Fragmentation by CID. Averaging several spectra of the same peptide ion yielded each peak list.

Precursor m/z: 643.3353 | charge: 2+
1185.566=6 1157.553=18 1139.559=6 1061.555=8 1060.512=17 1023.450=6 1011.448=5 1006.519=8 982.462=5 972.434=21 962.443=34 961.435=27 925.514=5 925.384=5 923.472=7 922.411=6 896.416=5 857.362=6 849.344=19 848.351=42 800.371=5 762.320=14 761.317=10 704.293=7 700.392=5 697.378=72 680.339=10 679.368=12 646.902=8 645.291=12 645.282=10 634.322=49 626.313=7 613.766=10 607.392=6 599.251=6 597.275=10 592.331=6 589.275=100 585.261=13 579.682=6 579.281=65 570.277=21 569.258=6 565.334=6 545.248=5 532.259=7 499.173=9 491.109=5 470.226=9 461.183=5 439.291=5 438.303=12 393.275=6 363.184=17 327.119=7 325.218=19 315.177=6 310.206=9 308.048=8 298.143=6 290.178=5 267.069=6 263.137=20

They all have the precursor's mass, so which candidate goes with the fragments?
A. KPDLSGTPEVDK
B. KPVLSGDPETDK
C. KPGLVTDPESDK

Final answer: B, KPVLSGDPETDK. Ion types: b and y; matched: 5 for A, 15 for B and 5 for C.

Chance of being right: 99%
Ions assigned: 310.206 -> int PVL; 325.218 -> b3; 363.184 -> y3; 438.303 -> b4; 565.334 -> b6-NH3; 570.277 -> b11 2+; 579.281 -> y11 2+; 589.275 -> y5; 634.322 -> p-H2O 2+; 679.368 -> b7-H2O; 697.378 -> b7; 704.293 -> y6; 761.317 -> y7; 848.351 -> y8; 849.344 -> y8 M+1; 923.472 -> b9; 961.435 -> y9; 1006.519 -> b10-H2O; 1060.512 -> y10; 1139.559 -> b11; 1157.553 -> y11